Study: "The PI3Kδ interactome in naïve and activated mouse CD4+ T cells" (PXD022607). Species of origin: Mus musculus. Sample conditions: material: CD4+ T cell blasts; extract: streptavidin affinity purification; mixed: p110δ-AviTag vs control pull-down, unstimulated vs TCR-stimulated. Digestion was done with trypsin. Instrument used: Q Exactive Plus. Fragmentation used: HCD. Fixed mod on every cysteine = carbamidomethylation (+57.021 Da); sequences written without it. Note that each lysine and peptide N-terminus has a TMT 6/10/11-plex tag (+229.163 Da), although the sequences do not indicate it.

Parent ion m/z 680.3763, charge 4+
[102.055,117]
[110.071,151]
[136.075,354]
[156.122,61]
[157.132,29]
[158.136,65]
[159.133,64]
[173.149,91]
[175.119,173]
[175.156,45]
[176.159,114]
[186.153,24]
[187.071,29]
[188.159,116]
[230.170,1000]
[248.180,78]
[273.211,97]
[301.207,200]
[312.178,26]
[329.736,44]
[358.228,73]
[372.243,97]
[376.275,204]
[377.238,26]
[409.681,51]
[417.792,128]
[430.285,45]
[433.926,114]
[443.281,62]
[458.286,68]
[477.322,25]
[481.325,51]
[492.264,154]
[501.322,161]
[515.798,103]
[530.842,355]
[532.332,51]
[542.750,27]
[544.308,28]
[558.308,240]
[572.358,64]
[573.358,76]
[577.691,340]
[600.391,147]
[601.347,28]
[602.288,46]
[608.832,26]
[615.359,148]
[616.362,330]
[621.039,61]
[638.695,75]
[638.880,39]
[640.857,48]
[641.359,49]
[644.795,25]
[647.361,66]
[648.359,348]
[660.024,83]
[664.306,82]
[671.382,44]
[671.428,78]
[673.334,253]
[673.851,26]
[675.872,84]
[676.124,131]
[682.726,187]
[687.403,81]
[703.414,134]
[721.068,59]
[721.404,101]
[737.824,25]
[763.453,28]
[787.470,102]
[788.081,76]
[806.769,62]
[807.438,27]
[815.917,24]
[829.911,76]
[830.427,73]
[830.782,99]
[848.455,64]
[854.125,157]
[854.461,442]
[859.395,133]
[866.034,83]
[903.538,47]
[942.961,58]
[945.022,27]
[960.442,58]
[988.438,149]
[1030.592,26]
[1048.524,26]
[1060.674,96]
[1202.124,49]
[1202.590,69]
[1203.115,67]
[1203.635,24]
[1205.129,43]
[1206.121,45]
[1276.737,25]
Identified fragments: 376.275 = y1 +K, 417.792 = y3²⁺ +TK, 1060.674 = y5 +PE, 530.842 = y5²⁺, 638.880 = y7²⁺ +SE, 866.034 = y9²⁺ +PK, 577.691 = y9³⁺, 682.726 = y12³⁺ +GEE, 721.068 = y13³⁺ +D, 806.769 = y16³⁺ +AAD, 301.207 = b1 +A, 372.243 = b2 +A, 443.281 = b3 +A, 558.308 = b4 +D, 673.334 = b5 +D, 859.395 = b7 +GE, 988.438 = b8 +E, 829.911 = b12²⁺, 942.961 = b14²⁺ +PE, 273.211 = a1, 960.442 = a8, 675.872 = parent-H2O⁴⁺, 676.124 = parent-NH3⁴⁺, 102.055 = E immonium, 230.170 = cleaved tag, 721.404 = y13³⁺ isotope
Sequences that fit:
1. AAADDGEEPKSEPETKK: 99%
Modifications: only the fixed ones; Precursor mass error: -4.9 ppm; Intensity explained: 42%; Bond coverage: 11 of 16; Source protein: DNA repair nuclease/redox regulator APEX1 (Apex1, P28352); Neutral mass: 2717.476 Da; Order taken from the database: G6-E7, P9-K10, S11-E12, P13-E14, T15-K16